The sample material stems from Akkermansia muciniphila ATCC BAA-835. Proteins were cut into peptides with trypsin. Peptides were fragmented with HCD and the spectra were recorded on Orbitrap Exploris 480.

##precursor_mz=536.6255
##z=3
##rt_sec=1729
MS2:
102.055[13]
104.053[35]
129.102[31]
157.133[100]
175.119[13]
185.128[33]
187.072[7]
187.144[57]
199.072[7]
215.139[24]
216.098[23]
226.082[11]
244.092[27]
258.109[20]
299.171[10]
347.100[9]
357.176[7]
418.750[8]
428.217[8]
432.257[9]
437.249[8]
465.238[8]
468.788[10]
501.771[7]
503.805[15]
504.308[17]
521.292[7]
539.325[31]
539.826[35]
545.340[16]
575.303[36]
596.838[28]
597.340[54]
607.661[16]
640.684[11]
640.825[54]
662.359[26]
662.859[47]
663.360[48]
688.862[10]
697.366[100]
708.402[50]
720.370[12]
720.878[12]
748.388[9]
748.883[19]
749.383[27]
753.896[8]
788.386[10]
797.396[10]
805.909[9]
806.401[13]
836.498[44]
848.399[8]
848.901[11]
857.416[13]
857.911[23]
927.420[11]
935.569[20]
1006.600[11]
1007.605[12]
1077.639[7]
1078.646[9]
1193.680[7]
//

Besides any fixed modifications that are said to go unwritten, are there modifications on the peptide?
None to report.

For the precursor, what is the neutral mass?
The expression (m/z − 1.00728) × 3 evaluates to 1606.855 Da.

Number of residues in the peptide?
It contains 13 residues.

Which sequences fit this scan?
TLLMFEKELGRDR
Confidence: 99%
Other possibilities: none

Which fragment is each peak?
y1 +R (175.119), y7^2 (437.249), y8^2 +E (501.771), y9^2 +F (575.303), y10^2 +M (640.825), y11^2 +L (697.366), b2 +TL (215.139), a2 (187.144), immonium E (102.055), immonium M (104.053)
Another precursor seems to contribute: ALNECNGDMDAAVKYLREK, 4+, precursor 535.76. Ions: b2 (185.128), b3 (299.171), b4 (428.217), y3 (432.257), y4 (545.340), y5 (708.402), y6 (836.498), y7 (935.569), y8 (1006.600), y9 (1077.639)